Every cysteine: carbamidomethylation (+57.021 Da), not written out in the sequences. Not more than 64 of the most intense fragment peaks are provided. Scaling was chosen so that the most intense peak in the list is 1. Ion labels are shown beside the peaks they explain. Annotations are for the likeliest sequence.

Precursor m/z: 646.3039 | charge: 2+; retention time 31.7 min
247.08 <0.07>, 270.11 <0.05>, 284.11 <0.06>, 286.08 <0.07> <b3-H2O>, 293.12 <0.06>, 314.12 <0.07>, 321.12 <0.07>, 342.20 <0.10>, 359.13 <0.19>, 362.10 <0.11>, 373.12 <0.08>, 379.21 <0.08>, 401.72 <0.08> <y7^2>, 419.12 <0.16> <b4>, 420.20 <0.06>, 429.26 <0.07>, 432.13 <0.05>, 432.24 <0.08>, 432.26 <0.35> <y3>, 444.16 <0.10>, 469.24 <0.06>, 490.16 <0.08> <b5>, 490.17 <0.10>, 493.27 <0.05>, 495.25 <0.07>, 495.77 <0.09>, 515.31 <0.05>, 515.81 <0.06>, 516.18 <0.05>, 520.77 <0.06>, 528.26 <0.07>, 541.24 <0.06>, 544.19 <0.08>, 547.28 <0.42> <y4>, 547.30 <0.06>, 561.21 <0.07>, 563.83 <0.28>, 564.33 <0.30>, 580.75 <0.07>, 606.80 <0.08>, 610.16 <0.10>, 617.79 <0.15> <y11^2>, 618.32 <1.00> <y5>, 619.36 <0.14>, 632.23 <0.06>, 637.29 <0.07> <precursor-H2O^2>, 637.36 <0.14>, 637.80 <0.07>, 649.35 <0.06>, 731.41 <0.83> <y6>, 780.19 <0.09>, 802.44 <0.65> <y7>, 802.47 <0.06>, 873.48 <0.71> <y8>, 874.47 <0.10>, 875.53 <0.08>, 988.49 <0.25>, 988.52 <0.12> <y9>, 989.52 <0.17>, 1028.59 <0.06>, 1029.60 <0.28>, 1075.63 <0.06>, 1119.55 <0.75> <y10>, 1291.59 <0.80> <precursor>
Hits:
- GDMDAALADKER, probability 99%
Modifications: none; Calculated mass: 1290.5874 Da; Precursor error: +4.5 ppm; Cleavages seen: 9 of 11; Termini: one end was not made by the enzyme; Order taken from the database: K10-R12

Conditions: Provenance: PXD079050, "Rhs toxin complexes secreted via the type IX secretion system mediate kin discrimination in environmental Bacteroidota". The sample derives from Chryseobacterium nematophagum. Experimental condition: material: culture supernatant (secreted proteins); genotype: wild type; time: overnight culture; extract: TCA precipitation. Enzyme used for proteolysis: trypsin. Spectrometer: timsTOF HT.